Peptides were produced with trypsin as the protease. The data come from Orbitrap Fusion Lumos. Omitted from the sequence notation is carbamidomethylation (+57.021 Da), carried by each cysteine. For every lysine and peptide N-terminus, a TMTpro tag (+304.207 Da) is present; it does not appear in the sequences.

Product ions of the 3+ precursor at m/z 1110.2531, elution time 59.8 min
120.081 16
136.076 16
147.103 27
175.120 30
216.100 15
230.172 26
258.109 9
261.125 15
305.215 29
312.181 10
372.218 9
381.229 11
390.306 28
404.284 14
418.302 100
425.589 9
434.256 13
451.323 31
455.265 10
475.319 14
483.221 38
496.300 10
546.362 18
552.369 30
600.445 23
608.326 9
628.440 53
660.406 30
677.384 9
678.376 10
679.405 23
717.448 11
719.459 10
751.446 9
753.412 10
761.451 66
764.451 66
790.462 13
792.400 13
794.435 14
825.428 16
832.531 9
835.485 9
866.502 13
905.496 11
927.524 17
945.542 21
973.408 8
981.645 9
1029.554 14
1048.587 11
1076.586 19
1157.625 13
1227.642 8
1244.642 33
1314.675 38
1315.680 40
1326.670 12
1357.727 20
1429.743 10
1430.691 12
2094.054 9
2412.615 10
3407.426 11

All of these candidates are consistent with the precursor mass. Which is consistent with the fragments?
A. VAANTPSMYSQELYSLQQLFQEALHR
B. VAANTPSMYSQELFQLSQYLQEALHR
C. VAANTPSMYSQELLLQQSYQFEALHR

Answer: B
b and y ions with a match: 12 for A, 16 for B and 11 for C.

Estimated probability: 90%
Marked peaks: 761.451 = b5; 1244.642 = y10; 660.406 = b4; 175.120 = y1; 305.215 = whole tag; 945.542 = b7; 1357.727 = y11; 1076.586 = b8; 546.362 = b3; 927.524 = b7-H2O; 136.076 = imm Y; 120.081 = imm F; 475.319 = b2; 404.284 = b1; 1029.554 = y8; 1157.625 = y9; 866.502 = y7; 1326.670 = b10; 1048.587 = a8; 312.181 = y2; 496.300 = y4; 753.412 = y6; 608.326 = y5-NH3; 1227.642 = y10-NH3